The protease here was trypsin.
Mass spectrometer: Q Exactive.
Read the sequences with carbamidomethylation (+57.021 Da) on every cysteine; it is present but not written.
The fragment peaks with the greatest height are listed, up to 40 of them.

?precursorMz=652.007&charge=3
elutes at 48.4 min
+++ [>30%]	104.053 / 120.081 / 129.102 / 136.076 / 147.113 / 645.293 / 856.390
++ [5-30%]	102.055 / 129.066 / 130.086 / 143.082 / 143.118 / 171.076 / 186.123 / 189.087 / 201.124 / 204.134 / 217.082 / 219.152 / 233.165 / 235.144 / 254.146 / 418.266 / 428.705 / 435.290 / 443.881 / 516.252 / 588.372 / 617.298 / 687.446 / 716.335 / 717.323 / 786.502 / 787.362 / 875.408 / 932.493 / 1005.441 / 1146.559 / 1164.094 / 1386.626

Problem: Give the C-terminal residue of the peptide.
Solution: The residue is lysine (K).

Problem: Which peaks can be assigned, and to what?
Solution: 102.055: immonium E, 104.053: immonium M, 129.102: y1-H2O, 130.086: y1-NH3, 136.076: immonium Y, 143.082: int(AA), 147.113: y1, 201.124: y2-NH3, 418.266: y4, 428.705: b9-H2O^2+, 516.252: b5, 588.372: y6, 617.298: a6, 645.293: b6, 687.446: y7, 716.335: b7, 786.502: y8, 787.362: b8, 856.390: b9-H2O, 1005.441: b10

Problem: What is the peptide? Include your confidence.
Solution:
1. RSGTNEAASMYVVGITVAK - near certain

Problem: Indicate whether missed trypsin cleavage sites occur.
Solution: 1: after R1.

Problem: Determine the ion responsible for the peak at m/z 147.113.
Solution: Peak m/z 147.113 -> y1: the last residue (K), charge 1+.